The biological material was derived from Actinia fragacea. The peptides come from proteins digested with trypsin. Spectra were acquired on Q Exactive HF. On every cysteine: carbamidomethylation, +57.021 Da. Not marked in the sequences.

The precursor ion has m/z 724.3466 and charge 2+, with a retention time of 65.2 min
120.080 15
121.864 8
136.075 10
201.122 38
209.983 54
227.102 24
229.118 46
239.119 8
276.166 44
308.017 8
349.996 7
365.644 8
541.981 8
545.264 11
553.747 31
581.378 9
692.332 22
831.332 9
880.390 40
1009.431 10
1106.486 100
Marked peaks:
F immonium 120.080
a2 201.122
internal PE 227.102
b2 229.118
y2 276.166
y5 545.264
y10^2 553.747
y6 692.332
y8 880.390
y9 1009.431
y10 1106.486
Best hit: DLIPEGMFGPDTR [99%]
Elemental formula: C63H98N16O21S; Calculated monoisotopic mass: 1446.6813 Da; Share of listed intensity explained: 75%; Protein: Leukocyte elastase inhibitor-like (LOC116293968, A0A6P8HXD8); Measured neutral mass: 1446.679 Da